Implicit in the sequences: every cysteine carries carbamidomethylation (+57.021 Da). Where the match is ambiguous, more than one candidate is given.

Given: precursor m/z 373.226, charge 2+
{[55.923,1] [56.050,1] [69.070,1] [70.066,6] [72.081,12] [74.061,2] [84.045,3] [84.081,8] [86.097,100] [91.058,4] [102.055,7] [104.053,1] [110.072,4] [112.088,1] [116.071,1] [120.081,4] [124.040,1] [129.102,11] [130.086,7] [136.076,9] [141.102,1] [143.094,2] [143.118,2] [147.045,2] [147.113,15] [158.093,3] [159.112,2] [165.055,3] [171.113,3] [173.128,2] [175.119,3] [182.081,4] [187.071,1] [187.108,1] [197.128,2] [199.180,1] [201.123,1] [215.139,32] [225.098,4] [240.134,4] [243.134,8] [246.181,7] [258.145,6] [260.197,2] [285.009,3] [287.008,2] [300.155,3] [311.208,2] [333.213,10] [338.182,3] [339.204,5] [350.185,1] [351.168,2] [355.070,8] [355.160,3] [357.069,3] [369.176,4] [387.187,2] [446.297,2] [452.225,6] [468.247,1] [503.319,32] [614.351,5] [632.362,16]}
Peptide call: LEGLSVK [99%]
PTMs: none
Chemical formula: C33H60N8O11
Monoisotopic mass: 744.4382 Da
Share of listed intensity explained: 73%
Backbone bonds with an ion: 6 of 6
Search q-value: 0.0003
From protein: Uncharacterized protein (PBR_1689, D8DVT1)
Protein positions: 199-205
Organism: Segatella baroniae
Measured neutral mass: 744.437 Da
Fragment assignments: 72.081 is immonium V; 84.045 is immonium E-18; 84.081 is immonium K-17; 86.097 is immonium L/I; 102.055 is immonium E; 129.102 is y1-18; 130.086 is y1-17; 143.118 is internal GL-28; 147.113 is y1; 159.112 is internal SV-28; 171.113 is internal GL; 173.128 is internal LS-28; 187.071 is internal EG; 187.108 is internal SV; 201.123 is internal LS; 215.139 is a2; 240.134 is internal GLS-18; 243.134 is b2; 246.181 is y2; 258.145 is internal GLS; 300.155 is b3; 333.213 is y3; 387.187 is internal EGLS; 446.297 is y4; 503.319 is y5; 614.351 is y6-18; 632.362 is y6

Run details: The origin of the sample is Segatella baroniae B14. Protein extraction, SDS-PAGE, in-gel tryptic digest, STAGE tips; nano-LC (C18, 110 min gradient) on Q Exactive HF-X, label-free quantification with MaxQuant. Sample details: strain: B14; material: cells; medium: M2-B. Protease: trypsin. Fragmentation = HCD.